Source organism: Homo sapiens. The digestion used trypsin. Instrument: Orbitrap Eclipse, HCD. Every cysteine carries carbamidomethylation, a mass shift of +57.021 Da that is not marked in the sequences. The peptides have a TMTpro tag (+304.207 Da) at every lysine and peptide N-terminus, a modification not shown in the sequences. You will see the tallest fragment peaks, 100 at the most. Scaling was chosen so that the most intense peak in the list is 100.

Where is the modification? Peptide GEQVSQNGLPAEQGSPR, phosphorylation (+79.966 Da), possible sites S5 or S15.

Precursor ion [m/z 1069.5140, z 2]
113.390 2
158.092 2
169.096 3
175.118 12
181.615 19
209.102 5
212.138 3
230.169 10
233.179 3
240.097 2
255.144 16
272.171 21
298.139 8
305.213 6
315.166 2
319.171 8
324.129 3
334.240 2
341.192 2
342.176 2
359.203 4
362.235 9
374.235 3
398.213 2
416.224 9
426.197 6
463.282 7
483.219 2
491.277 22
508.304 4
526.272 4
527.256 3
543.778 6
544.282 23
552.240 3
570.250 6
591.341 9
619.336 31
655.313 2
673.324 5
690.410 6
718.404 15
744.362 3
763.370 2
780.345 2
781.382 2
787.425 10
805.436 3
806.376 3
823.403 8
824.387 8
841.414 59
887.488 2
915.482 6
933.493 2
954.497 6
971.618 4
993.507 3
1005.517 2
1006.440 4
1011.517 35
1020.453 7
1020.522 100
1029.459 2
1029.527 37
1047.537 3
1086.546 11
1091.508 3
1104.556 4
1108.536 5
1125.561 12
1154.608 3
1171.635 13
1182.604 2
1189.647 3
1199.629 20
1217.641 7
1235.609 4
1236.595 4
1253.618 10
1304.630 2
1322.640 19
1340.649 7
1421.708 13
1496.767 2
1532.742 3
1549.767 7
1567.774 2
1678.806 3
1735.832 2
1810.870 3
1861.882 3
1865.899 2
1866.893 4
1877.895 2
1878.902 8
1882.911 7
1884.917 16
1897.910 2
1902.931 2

The modification is on S5: GEQVS(+79.97)QNGLPAEQGSPR. The observation of y5 at 544.282, y8 at 841.414 and y10 at 1011.517 is consistent with S5 and inconsistent with S15.

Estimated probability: 0.99
Identified fragments: 158.092 -> y1-17; 169.096 -> internal PA; 175.118 -> y1; 255.144 -> y2-17; 272.171 -> y2; 298.139 -> internal PAE; 305.213 -> tag ion; 334.240 -> a1; 341.192 -> y3-18; 342.176 -> y3-17; 359.203 -> y3; 362.235 -> b1; 398.213 -> y4-18; 416.224 -> y4; 426.197 -> internal PAEQ; 463.282 -> a2; 483.219 -> internal PAEQG; 491.277 -> b2; 526.272 -> y5-18; 527.256 -> y5-17; 544.282 -> y5; 570.250 -> internal PAEQGS; 591.341 -> a3; 619.336 -> b3; 655.313 -> y6-18; 673.324 -> y6; 690.410 -> a4; 718.404 -> b4; 744.362 -> y7; 787.425 -> b5-98; 823.403 -> y8-18; 841.414 -> y8; 915.482 -> b6-98; 954.497 -> y9; 993.507 -> y10-18; 1011.517 -> y10; 1020.522 -> precursor-98(2+); 1029.527 -> b7-98; 1086.546 -> b8-98; 1108.536 -> y11-17; 1125.561 -> y11; 1199.629 -> b9-98; 1235.609 -> y12-18; 1236.595 -> y12-17; 1253.618 -> y12; 1322.640 -> y13-98; 1421.708 -> y14-98; 1496.767 -> b12-98; 1549.767 -> y15-98; 1678.806 -> y16-98